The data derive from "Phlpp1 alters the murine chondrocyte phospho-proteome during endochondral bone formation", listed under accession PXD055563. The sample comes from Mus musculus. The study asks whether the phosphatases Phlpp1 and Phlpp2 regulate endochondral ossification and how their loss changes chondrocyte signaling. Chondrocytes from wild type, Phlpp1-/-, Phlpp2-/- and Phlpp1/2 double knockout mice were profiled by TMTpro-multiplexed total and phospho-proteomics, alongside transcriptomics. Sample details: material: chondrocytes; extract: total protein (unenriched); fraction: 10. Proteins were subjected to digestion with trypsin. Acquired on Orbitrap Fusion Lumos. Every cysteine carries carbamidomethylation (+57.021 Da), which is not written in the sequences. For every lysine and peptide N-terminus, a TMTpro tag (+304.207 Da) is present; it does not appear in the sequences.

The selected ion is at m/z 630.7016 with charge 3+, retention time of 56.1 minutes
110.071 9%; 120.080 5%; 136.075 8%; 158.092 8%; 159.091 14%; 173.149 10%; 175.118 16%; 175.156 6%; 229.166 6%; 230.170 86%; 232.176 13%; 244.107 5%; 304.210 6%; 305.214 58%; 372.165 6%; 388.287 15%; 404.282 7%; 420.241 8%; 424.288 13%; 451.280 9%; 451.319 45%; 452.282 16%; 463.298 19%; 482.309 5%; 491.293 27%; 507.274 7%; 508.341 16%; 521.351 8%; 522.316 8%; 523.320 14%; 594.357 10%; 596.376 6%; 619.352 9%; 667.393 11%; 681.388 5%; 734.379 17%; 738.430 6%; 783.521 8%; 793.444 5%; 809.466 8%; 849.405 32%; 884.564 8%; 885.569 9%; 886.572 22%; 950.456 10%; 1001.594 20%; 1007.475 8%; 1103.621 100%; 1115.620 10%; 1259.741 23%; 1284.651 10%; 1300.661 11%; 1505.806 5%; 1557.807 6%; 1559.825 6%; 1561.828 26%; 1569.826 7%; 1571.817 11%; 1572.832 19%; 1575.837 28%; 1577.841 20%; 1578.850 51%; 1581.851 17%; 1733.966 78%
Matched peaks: 159.091 imm(W) | 305.214 cleaved tag | 451.319 y1 | 463.298 a1 | 491.293 b1 | 521.351 y4 2+ | 619.352 b2 | 734.379 b3 | 849.405 b4 | 950.456 b5 | 1007.475 b6
Rank 1: WQDDTGKK (99%)
Chemical formula: C66[13C]21H139N15[15N]6O24
Calculated mass: 1889.0828 Da
Precursor error: +0.1 ppm
Matched intensity: 22%
Cleavages seen: 7 of 7
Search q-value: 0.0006
Precursor neutral mass: 1889.083 Da
Stretches of unproven order: none